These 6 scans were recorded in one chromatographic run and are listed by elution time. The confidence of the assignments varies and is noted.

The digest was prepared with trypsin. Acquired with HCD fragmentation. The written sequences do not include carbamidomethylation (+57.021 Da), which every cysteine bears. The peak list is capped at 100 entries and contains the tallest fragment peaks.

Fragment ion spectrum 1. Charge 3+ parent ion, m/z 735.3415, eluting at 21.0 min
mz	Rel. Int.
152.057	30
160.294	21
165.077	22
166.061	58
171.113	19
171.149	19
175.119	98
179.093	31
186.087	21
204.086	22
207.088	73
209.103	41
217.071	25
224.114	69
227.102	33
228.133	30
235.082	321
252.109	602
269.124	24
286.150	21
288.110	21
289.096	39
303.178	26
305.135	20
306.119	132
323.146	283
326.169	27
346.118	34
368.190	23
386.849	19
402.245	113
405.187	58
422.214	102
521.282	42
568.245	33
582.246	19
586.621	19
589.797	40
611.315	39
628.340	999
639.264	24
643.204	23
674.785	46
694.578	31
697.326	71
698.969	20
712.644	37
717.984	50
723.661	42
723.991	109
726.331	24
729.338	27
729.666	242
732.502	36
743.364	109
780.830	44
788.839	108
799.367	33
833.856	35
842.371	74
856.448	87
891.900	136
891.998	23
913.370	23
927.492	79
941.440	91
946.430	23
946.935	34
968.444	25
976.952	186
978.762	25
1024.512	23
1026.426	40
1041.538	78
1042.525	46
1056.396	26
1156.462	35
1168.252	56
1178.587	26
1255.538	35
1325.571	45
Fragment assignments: 171.113 is int(AV), 175.119 is y1, 186.087 is int(QG), 209.103 is int(HA), 224.114 is a2, 227.102 is int(PE), 228.133 is int(VQ), 235.082 is b2-NH3, 252.109 is b2, 286.150 is y2-NH3, 289.096 is int(CQ), 303.178 is y2, 305.135 is b3-H2O, 306.119 is b3-NH3, 323.146 is b3, 326.169 is int(IDP), 346.118 is int(CQG), 402.245 is y3, 405.187 is b7++, 422.214 is b4, 521.282 is b5, 582.246 is b10++, 589.797 is y10++, 611.315 is y5-NH3, 628.340 is y5, 639.264 is b11++, 674.785 is b12++, 697.326 is y18+++, 726.331 is y6-NH3, 729.338 is precursor-H2O+++, 729.666 is precursor-NH3+++, 743.364 is y6, 788.839 is b14++, 833.856 is y14-NH3++, 842.371 is y14++, 856.448 is y7, 891.900 is y15++, 927.492 is y8, 941.440 is y16++, 968.444 is y17-NH3++, 976.952 is y17++, 1024.512 is y9-NH3, 1026.426 is b9, 1041.538 is y9, 1178.587 is y10
Best candidate: NHAVVCQGCHNAIDPEVQR
P(correct): 99%
Molecular formula: C89H142N32O30S2
Observed mass: 2203.003 Da
Residues the ladder does not order: C6-Q7, G8-C9, P15-E16

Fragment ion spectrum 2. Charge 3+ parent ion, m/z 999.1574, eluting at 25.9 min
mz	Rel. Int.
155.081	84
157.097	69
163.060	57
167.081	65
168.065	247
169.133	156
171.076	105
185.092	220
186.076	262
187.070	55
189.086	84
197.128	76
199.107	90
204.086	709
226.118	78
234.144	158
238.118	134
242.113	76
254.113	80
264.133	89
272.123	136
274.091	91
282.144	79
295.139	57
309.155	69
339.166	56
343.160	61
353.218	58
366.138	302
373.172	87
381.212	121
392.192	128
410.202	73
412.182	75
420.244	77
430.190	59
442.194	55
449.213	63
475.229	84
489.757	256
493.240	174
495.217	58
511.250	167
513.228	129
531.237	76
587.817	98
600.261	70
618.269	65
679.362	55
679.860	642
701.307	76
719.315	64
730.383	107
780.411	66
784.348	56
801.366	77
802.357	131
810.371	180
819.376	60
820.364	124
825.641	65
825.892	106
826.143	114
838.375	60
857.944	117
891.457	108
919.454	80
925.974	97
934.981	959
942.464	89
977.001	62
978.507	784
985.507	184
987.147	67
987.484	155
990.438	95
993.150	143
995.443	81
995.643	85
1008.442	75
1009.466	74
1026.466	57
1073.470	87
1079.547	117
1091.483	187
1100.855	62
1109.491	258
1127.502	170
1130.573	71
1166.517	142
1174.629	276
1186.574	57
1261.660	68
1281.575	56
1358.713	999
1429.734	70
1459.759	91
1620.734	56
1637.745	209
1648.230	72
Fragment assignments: 155.081 is int(PG), 157.097 is int(PS-CO), 167.081 is int(PS-H2O), 169.133 is int(PV-CO), 171.076 is b2-H2O, 185.092 is int(PS), 189.086 is b2, 197.128 is int(PV), 199.107 is int(TP), 234.144 is y2, 264.133 is int(PSP-H2O), 272.123 is b3-H2O, 282.144 is int(PSP), 309.155 is int(PGPG), 373.172 is b4-H2O, 381.212 is int(PSPV), 410.202 is int(PGPGT), 420.244 is y4, 489.757 is y10++, 511.250 is int(PGPGTT), 531.237 is b6-H2O, 587.817 is y12++, 618.269 is b7-H2O, 679.362 is y7, 679.860 is y14++, 719.315 is b8-H2O, 730.383 is y15++, 780.411 is y8, 820.364 is b9-H2O, 838.375 is b9, 857.944 is y18++, 925.974 is y20-H2O++, 934.981 is y20++, 977.001 is y21-NH3++, 978.507 is y10, 985.507 is y21++, 993.150 is precursor-H2O+++, 1008.442 is b11-H2O, 1079.547 is y23++, 1109.491 is b12-H2O, 1127.502 is b12, 1174.629 is y12, 1261.660 is y13, 1281.575 is b14, 1358.713 is y14, 1459.759 is y15, 1637.745 is b18
Best candidate: TSTTSASTTSTTPGPGTTPSPVPTTSTASVSK
P(correct): 90%
Molecular formula: C123H207N33O53
Observed mass: 2994.450 Da
Residues the ladder does not order: T1-S2, T3-T9, S10-T11, P13-G14, P15-T17, P21-V22, P23-T24, S26-A28, S29-V30, S31-K32

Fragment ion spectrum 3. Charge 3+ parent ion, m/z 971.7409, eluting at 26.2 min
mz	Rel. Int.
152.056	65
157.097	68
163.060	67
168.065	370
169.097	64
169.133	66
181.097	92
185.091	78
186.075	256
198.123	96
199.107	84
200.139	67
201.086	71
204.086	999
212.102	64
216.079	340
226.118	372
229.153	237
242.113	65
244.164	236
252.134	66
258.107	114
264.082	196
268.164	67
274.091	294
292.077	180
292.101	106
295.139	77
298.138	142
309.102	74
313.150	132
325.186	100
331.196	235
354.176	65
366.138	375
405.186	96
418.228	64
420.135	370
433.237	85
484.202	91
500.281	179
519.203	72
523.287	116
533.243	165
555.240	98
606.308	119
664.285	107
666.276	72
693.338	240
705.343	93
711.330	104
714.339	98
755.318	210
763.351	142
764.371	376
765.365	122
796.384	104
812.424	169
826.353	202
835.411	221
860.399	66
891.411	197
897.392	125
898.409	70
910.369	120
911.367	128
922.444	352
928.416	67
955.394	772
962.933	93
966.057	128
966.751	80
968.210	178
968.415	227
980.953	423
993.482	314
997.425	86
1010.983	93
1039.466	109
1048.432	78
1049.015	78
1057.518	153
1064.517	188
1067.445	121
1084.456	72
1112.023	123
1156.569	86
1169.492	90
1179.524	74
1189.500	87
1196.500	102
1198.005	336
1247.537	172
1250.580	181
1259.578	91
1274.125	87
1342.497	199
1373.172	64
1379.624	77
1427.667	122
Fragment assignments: 200.139 is y2-H2O, 264.082 is a2, 292.077 is b2, 420.135 is b3, 433.237 is y4, 519.203 is b4, 763.351 is y7, 966.057 is precursor-NH3+++, 1067.445 is y10, 1169.492 is y22++, 1189.500 is y23-NH3++, 1198.005 is y23++, 1247.537 is y24++
Best candidate: CMQVGGNASASSFFHQHGCSTNDTNAK
P(correct): 90%
Molecular formula: C117H177N39O43S3
Observed mass: 2912.201 Da
Residues the ladder does not order: C1-M2, G6-H17, G18-S20, T21-D23, T24-K27

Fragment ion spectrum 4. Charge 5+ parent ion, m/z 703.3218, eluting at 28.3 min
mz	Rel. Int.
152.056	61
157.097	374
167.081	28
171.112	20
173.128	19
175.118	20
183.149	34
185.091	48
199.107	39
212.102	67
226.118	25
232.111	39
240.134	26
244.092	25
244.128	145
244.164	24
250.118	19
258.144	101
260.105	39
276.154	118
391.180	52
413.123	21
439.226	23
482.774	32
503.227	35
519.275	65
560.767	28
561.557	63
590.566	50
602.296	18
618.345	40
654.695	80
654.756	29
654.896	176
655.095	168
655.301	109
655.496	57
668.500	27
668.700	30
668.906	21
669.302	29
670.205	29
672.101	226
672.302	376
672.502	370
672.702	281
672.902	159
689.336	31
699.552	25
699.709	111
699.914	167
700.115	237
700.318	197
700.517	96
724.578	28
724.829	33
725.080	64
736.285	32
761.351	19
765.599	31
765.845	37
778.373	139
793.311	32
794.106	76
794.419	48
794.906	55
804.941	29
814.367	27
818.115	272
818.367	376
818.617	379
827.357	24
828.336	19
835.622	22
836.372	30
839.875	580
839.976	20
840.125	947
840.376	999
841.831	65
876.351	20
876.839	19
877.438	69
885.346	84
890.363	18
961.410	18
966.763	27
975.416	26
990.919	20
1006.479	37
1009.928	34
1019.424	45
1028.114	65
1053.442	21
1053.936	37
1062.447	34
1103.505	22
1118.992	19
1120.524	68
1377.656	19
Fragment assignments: 157.097 is b2, 226.118 is b3-H2O, 244.128 is b3, 258.144 is y2-H2O, 276.154 is y2, 391.180 is y3, 439.226 is y7++, 519.275 is y4, 560.767 is y9++, 618.345 is y5, 654.695 is y27^5, 654.896 is y27^5 M+1, 655.095 is y27^5 M+2, 655.301 is y27^5 M+3, 672.101 is y28^5, 672.302 is y28^5 M+1, 672.502 is y28^5 M+2, 672.702 is y28^5 M+3, 689.336 is y12++, 699.914 is precursor-NH3^5, 700.115 is precursor-NH3^5 M+1, 700.318 is precursor-NH3^5 M+2, 700.517 is precursor-NH3^5 M+3, 761.351 is y6-NH3, 778.373 is y6, 836.372 is b22+++, 877.438 is y7, 1006.479 is y8, 1103.505 is y9-NH3, 1120.524 is y9, 1377.656 is y12
Best candidate: GVSPNYPRPCQPCHCDPIGSLNEVCVKDEK
P(correct): 90%
Molecular formula: C146H230N44O49S4
Observed mass: 3511.573 Da
Residues the ladder does not order: G1-V2, P4-I18, G19-L21, E29-K30

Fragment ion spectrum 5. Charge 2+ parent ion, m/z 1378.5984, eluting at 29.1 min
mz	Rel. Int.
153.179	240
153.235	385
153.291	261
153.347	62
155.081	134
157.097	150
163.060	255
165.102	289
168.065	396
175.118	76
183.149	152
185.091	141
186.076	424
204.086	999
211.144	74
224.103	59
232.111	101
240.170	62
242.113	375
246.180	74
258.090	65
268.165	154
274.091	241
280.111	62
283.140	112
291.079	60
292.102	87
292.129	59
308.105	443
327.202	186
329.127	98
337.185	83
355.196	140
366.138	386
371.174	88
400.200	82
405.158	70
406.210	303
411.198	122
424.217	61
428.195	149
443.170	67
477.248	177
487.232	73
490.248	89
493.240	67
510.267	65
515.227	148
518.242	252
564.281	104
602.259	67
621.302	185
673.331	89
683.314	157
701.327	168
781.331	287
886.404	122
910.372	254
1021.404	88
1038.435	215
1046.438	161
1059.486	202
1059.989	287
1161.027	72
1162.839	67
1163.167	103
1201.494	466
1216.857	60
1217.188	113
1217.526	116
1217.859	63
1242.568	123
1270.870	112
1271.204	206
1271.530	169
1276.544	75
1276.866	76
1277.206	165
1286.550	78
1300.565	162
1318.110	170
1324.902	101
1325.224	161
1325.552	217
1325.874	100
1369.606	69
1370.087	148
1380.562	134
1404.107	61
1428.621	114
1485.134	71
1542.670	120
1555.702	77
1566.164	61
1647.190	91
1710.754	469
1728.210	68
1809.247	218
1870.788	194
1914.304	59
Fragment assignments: 157.097 is a2, 185.091 is b2, 224.103 is b3-H2O, 242.113 is b3, 246.180 is y2, 268.165 is int(PGL), 283.140 is int(PAN), 327.202 is a4, 329.127 is int(CPA), 337.185 is b4-H2O, 355.196 is b4, 406.210 is y3, 411.198 is int(PANQ), 428.195 is int(PGLC), 443.170 is int(GQCP), 477.248 is y4, 487.232 is a5, 510.267 is int(PANQV), 515.227 is b5, 564.281 is y5, 602.259 is b6, 621.302 is y6, 673.331 is a7, 683.314 is b7-H2O, 701.327 is b7, 781.331 is y7, 886.404 is b9, 910.372 is y8, 1021.404 is y9-NH3, 1038.435 is y9, 1046.438 is b10, 1201.494 is y10, 1286.550 is y23++, 1300.565 is y11, 1370.087 is precursor-NH3++, 1428.621 is y12, 1542.670 is y13, 1555.702 is b15, 1710.754 is y15, 1870.788 is y16
Best candidate: SPGLCSVGQCPANQVYQECGSACVK
P(correct): 99%
Molecular formula: C111H178N34O40S4
Observed mass: 2755.182 Da
Residues the ladder does not order: S1-P2, G8-Q9, P11-A12, V24-K25

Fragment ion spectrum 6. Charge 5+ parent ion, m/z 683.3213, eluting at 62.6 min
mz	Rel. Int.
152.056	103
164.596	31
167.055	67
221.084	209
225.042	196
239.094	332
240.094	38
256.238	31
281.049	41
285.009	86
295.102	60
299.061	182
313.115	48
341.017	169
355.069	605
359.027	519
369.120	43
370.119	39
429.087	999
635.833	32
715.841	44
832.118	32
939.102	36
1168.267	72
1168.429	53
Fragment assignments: -
Best candidate: none found
Observed mass: 3411.570 Da